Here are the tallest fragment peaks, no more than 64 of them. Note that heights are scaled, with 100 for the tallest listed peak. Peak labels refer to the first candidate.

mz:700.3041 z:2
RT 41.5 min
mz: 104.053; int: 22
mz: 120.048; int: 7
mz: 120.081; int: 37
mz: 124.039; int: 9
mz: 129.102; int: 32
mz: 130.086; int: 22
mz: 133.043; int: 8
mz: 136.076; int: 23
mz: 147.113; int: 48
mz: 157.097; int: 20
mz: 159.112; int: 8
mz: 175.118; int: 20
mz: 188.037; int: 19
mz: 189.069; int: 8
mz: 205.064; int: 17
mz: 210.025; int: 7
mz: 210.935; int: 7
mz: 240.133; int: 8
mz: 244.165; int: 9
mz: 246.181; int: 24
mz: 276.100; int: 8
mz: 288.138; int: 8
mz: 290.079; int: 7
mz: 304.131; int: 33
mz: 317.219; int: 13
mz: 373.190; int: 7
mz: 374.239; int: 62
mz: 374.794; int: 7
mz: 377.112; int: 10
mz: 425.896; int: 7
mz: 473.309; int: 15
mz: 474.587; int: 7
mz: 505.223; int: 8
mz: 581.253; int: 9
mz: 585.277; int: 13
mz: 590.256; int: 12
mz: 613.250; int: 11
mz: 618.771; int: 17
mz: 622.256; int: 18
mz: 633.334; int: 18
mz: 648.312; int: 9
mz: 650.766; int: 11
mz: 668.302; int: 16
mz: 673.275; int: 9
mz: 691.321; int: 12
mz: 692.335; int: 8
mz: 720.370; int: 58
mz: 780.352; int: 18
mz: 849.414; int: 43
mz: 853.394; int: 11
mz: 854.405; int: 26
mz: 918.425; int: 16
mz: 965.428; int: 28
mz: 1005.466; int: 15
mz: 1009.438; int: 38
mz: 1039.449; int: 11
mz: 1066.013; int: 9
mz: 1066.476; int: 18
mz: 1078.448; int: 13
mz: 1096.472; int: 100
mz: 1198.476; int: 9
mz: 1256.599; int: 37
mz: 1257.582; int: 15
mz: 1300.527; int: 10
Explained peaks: {"imm. M": 104.053, "a2": 129.102, "y1-NH3": 130.086, "imm. C(cam)": 133.043, "y1": 147.113, "b2": 157.097, "internal GM[Oxidation]": 205.064, "b3-CH4SO": 240.133, "y2": 246.181, "internal C[Carbamidomethyl]E": 290.079, "b3": 304.131, "y3": 317.219, "y4": 374.239, "internal SC[Carbamidomethyl]E": 377.112, "y5": 473.309, "y9++": 505.223, "y11-CH4SO++": 590.256, "y11-H2O++": 613.250, "y12-CH4SO++": 618.771, "y11++": 622.256, "y6": 633.334, "y12++": 650.766, "p-CH4SO++": 668.302, "y7": 720.370, "y8": 849.414, "y9": 1009.438, "y10-H2O": 1078.448, "y10": 1096.472, "y12": 1300.527}
First choice: VGM[Oxidation]SC[Carbamidomethyl]ESC[Carbamidomethyl]VGAVK
Confidence: near certain, 99%
Theoretical neutral mass: 1398.5942 Da
Precursor error: -0.4 ppm
Bonds covered: 12 of 12
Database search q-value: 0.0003
Residues whose order the peaks leave open: none

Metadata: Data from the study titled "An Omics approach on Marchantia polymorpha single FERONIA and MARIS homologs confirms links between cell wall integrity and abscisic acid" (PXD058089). The sample was sourced from Marchantia polymorpha. Recorded for this sample: run type: fraction series; material: thallus with rhizoids; pooled conditions: Tak-1, Tak-2, Mpfer-1, Mpmri-1; extract: strong cation exchange fractionation; fraction: SCX fraction 5. The enzyme used for digestion was trypsin. Acquisition details: instrument Q Exactive Plus, fragmentation HCD.